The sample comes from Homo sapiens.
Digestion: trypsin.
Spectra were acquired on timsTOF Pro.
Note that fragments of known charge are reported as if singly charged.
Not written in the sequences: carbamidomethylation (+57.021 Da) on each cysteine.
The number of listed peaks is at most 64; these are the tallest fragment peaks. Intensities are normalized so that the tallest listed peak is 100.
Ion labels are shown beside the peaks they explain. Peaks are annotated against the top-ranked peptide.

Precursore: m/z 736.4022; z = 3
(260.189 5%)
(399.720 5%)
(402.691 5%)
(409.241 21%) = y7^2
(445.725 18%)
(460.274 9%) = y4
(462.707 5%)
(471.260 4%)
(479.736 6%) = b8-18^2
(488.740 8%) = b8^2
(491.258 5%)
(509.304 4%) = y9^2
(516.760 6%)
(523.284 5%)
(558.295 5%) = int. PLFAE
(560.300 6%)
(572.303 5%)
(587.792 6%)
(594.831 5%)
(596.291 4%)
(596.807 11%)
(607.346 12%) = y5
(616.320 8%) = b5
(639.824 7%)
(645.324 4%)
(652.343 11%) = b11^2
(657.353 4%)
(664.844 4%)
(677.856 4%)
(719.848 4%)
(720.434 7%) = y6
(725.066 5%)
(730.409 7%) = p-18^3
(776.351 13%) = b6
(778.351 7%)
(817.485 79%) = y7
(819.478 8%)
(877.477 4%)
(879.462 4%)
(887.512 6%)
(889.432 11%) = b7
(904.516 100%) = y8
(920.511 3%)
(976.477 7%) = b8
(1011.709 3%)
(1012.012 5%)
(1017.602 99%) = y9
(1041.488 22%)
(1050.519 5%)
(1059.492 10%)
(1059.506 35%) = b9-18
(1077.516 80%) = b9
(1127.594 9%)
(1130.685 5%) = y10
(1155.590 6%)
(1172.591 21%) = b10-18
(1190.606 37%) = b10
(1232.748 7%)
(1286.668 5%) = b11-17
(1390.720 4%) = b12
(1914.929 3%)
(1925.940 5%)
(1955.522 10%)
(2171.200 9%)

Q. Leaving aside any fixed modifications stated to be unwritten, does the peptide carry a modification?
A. No, there is none to report.

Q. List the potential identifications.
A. RPFSQCLSTIISPLFAELK
Confidence: 99%